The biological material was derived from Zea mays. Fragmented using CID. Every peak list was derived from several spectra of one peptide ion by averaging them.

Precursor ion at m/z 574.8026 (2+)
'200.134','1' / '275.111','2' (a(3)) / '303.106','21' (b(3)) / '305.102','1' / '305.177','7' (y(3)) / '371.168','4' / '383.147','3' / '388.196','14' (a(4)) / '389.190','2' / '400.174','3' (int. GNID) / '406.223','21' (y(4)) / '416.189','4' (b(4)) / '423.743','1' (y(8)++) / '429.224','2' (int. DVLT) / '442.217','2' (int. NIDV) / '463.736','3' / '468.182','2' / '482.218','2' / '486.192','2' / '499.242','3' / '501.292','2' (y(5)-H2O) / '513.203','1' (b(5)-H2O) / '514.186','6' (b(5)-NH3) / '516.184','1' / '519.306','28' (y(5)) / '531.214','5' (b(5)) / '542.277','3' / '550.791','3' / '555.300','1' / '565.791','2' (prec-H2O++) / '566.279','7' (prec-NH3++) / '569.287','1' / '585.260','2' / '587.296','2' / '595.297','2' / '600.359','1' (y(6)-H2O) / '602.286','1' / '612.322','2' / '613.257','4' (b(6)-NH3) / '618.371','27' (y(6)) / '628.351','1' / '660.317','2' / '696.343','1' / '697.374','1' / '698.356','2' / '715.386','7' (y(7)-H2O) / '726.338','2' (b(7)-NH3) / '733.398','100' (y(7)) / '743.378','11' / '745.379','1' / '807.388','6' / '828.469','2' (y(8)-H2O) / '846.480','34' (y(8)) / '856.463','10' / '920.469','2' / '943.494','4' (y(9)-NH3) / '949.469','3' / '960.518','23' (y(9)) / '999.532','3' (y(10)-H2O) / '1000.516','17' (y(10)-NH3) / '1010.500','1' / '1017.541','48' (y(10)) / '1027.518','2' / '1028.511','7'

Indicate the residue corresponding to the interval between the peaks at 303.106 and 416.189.
The step is 113.083; leucine or isoleucine (L/I) has residue mass 113.084 and matches it.

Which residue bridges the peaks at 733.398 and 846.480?
The spacing comes out at 113.082. That corresponds to leucine or isoleucine (L/I), residue mass 113.084.

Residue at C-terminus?
The residue is lysine (K).

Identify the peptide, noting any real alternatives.
MGNIDVLTGTK (0.99)